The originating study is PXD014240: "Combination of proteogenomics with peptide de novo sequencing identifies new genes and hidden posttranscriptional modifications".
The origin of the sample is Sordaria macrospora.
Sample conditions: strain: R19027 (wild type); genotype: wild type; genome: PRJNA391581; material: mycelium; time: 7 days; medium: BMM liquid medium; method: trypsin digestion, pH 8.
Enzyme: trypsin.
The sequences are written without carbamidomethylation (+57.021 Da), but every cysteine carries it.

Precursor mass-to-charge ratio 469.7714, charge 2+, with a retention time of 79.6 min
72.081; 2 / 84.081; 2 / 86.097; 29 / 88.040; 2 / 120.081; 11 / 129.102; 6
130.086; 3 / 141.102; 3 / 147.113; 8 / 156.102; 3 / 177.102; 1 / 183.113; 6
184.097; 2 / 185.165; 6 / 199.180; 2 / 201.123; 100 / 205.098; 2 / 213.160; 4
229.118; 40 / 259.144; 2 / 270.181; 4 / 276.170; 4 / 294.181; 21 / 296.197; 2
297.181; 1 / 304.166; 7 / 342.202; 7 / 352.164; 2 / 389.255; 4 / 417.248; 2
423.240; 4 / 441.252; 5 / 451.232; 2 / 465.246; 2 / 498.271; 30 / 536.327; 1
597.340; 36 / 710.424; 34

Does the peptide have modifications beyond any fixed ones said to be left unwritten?
No, none.

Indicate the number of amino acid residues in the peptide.
It contains 8 residues.

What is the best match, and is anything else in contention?
DLLVGFFK
Reliability: very high

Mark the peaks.
147.11 [y1] | 294.18 [y2] | 441.25 [y3] | 498.27 [y4] | 597.34 [y5] | 710.42 [y6] | 229.12 [b2] | 342.20 [b3] | 129.10 [y1-18] | 130.09 [y1-17] | 276.17 [y2-18] | 423.24 [y3-18] | 88.04 [a1] | 201.12 [a2] | 177.10 [int. GF-28] | 185.17 [int. LV-28] | 205.10 [int. GF] | 213.16 [int. LV] | 270.18 [int. LVG] | 304.17 [int. VGF] | 352.16 [int. GFF] | 417.25 [int. LVGF] | 451.23 [int. VGFF] | 72.08 [Imm-V] | 84.08 [Imm-K-17] | 86.10 [Imm-L/I] | 120.08 [Imm-F]

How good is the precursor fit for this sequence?
Calculated m/z 469.7709 implies an error of +1.0 ppm.

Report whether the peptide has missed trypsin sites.
None present.

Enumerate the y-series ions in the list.
y1, y2, y3, y4, y5 and y6.

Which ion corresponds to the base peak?
For m/z 201.123, the assignment is a2: the first 2 residues (DL), charge 1+, minus CO.